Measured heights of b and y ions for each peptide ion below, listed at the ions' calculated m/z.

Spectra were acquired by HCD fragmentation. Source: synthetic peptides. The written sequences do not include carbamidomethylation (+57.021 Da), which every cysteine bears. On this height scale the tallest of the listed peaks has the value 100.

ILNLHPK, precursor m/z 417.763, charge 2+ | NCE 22
147.113=1 [y1],
227.175=30 [b2],
244.166=15 [y2],
304.679=2 [y5++],
341.218=5 [b3],
361.221=11 [y6++],
381.224=6 [y3],
454.302=1 [b4],
494.309=7 [y4],
591.361=8 [b5],
608.352=100 [y5],
721.436=43 [y6]

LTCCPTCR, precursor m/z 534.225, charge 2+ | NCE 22
175.119=3 [y1],
215.139=26 [b2],
375.170=9 [b3],
427.159=100 [y6++],
436.197=2 [y3],
477.683=38 [y7++],
533.250=46 [y4],
535.200=12 [b4],
693.281=34 [y5],
853.311=47 [y6],
954.359=7 [y7]

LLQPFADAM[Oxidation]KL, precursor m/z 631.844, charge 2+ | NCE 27
132.102=9 [y1],
227.175=24 [b2],
260.197=5 [y2],
355.234=22 [b3],
406.205=2 [y7++],
454.731=3 [y8++],
478.269=6 [y4],
518.760=7 [y9++],
566.297=3 [b10++],
575.302=4 [y10++],
593.296=7 [y5],
664.333=6 [y6],
811.402=5 [y7],
908.455=100 [y8],
1036.513=12 [y9]

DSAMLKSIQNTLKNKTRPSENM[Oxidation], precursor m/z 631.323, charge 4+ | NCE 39
166.053=100 [y1],
203.066=86 [b2],
274.103=74 [b3],
280.096=15 [y2],
405.144=41 [b4],
518.228=15 [b5],
593.224=8 [y5],
610.806=6 [y10++],
667.348=6 [y11++],
669.021=9 [y17+++],
717.872=6 [y12++],
733.355=19 [b7],
748.399=21 [b20+++],
750.396=5 [y19+++],
774.894=7 [y13++],
838.923=6 [y14++],
846.439=9 [b8],
850.372=9 [y7],
895.465=8 [y15++],
938.981=21 [y16++],
978.467=9 [y8],
1003.028=10 [y17++],
1092.510=12 [y9]

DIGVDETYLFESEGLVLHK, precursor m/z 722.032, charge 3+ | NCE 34
147.113=31 [y1],
229.118=100 [b2],
284.172=67 [y2],
286.140=98 [b3],
385.208=13 [b4],
397.256=57 [y3],
496.324=30 [y4],
579.811=9 [y10++],
609.408=6 [y5],
636.353=5 [y11++],
666.430=36 [y6],
717.885=5 [y12++],
768.409=7 [y13++],
795.472=16 [y7],
882.504=57 [y8],
890.444=7 [y15++],
893.389=4 [b8],
968.489=4 [y17++],
1011.547=49 [y9],
1158.615=78 [y10],
1271.699=34 [y11],
1434.763=9 [y12]

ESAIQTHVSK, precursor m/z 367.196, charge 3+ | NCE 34
147.113=61 [y1],
234.145=89 [y2],
235.640=23 [y4++],
286.164=26 [y5++],
333.213=68 [y3],
350.193=30 [y6++],
406.735=26 [y7++],
470.272=61 [y4],
571.320=100 [y5],
699.378=96 [y6],
812.462=15 [y7]

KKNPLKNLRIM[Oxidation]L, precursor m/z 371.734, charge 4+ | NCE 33
129.102=100 [b2++],
132.102=34 [y1],
186.124=3 [b3++],
234.650=1 [b4++],
257.197=6 [b2],
274.665=1 [y4++],
279.137=4 [y2],
291.192=22 [b5++],
364.905=89 [b9+++],
371.240=35 [b3],
371.899=3 [y9+++],
402.600=23 [b10+++],
412.261=5 [b7++],
451.611=9 [b11+++],
452.276=6 [y7++],
468.293=4 [b4],
468.803=9 [b8++],
546.854=17 [b9++],
548.323=2 [y4],
581.377=13 [b5],
603.396=4 [b10++],
775.449=1 [y6],
936.599=1 [b8]